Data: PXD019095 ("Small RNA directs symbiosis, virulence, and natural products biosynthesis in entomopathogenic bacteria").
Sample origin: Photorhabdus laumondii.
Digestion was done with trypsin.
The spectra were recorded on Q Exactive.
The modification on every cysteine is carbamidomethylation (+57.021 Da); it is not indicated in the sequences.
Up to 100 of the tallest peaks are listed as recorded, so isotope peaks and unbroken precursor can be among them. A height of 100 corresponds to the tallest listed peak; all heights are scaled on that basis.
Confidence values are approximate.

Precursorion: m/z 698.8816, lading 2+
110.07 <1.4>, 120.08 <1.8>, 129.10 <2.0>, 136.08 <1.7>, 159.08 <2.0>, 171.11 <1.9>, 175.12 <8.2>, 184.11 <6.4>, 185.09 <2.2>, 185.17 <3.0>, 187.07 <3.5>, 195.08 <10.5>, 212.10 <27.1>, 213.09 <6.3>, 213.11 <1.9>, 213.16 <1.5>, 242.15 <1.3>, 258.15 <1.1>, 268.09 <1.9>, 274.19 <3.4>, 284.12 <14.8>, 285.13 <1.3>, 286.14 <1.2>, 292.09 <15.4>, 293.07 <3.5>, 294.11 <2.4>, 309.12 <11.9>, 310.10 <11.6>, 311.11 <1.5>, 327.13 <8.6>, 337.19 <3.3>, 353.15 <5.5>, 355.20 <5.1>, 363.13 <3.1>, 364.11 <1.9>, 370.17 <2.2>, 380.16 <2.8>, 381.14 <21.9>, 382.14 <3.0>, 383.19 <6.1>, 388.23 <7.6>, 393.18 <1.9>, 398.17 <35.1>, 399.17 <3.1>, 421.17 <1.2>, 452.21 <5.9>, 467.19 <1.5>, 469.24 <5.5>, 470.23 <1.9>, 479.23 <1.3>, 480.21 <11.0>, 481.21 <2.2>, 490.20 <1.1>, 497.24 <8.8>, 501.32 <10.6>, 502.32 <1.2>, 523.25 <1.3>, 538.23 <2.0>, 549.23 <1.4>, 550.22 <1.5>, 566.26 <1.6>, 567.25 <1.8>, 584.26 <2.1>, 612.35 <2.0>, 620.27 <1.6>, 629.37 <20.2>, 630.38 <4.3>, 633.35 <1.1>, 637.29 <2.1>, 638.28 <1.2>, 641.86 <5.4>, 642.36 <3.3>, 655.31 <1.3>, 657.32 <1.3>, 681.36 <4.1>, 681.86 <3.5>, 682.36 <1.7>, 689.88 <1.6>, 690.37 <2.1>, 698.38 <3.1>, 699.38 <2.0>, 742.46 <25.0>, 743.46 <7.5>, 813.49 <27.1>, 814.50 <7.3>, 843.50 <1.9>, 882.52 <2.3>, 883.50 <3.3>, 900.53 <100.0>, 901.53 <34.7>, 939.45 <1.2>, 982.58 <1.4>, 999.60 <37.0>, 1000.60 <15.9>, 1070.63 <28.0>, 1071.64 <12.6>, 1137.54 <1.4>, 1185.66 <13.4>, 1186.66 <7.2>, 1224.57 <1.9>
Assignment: NPDAVSALQLNVR
Certainty: confident
Competing matches: n/a
Mods: none | Elemental formula: C59H101N19O20 | Theoretical neutral mass: 1395.7470 Da | Error: +1.2 ppm | Bond coverage: 12 of 12 | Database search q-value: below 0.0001 | Observed mass: 1395.749 Da | Order not shown by the fragments: none
Peak assignments: 159.08 -> int(SA); 171.11 -> int(AV); 175.12 -> y1; 184.11 -> a2; 185.09 -> int(PD-CO); 187.07 -> int(DA); 195.08 -> b2-NH3; 212.10 -> b2; 213.09 -> int(PD); 213.11 -> b2 M+1; 242.15 -> int(LQ); 258.15 -> int(AVS); 274.19 -> y2; 284.12 -> int(PDA); 285.13 -> int(PDA) M+1; 286.14 -> int(DAV); 309.12 -> b3-H2O; 310.10 -> b3-NH3; 311.11 -> b3-NH3 M+1; 327.13 -> b3; 370.17 -> a4; 380.16 -> b4-H2O; 381.14 -> b4-NH3; 382.14 -> b4-NH3 M+1; 383.19 -> int(PDAV); 388.23 -> y3; 398.17 -> b4; 399.17 -> b4 M+1; 469.24 -> a5; 479.23 -> b5-H2O; 480.21 -> b5-NH3; 481.21 -> b5-NH3 M+1; 497.24 -> b5; 501.32 -> y4; 502.32 -> y4 M+1; 566.26 -> b6-H2O; 567.25 -> b6-NH3; 584.26 -> b6; 612.35 -> y5-NH3; 629.37 -> y5; 630.38 -> y5 M+1; 633.35 -> y12-NH3 2+; 637.29 -> b7-H2O; 638.28 -> b7-NH3; 641.86 -> y12 2+; 642.36 -> y12 2+ M+1; 655.31 -> b7; 689.88 -> p-H2O 2+; 690.37 -> p-NH3 2+; 742.46 -> y6; 743.46 -> y6 M+1; 813.49 -> y7; 814.50 -> y7 M+1; 882.52 -> y8-H2O; 883.50 -> y8-NH3; 900.53 -> y8; 901.53 -> y8 M+1; 999.60 -> y9; 1000.60 -> y9 M+1; 1070.63 -> y10; 1071.64 -> y10 M+1; 1185.66 -> y11; 1186.66 -> y11 M+1